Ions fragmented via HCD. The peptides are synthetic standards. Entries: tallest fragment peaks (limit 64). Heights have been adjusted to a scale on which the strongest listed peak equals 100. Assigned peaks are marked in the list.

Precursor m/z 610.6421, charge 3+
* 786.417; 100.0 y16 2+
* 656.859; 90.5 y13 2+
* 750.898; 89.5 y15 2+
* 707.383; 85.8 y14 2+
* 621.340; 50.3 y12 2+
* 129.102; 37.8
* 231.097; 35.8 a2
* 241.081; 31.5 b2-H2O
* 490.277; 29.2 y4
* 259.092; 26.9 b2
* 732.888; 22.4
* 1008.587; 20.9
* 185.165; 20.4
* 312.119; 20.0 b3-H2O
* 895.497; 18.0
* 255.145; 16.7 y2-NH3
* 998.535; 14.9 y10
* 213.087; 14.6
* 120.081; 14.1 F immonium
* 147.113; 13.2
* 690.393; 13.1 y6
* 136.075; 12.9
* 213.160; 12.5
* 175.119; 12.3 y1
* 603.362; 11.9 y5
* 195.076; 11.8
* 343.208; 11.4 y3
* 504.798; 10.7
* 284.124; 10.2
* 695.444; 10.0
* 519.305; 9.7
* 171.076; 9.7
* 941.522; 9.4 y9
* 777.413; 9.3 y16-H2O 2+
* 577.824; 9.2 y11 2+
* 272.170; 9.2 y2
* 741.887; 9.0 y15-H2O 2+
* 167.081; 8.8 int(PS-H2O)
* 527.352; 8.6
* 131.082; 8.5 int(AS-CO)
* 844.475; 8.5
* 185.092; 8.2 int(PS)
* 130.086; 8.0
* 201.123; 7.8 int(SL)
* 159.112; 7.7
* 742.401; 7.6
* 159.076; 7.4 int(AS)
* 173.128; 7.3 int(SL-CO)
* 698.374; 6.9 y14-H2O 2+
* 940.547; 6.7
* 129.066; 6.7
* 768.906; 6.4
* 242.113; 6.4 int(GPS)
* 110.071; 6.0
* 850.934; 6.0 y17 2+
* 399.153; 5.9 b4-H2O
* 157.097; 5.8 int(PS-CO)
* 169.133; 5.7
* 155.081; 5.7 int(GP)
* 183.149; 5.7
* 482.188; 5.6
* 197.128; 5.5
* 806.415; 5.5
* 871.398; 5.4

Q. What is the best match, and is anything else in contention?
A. EEASTASRGPGPSLFAPR (confidence 0.99)

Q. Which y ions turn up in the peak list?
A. y1, y2, y3, y4, y5, y6, y9, y10, y11, y12, y13, y14, y15, y16 and y17.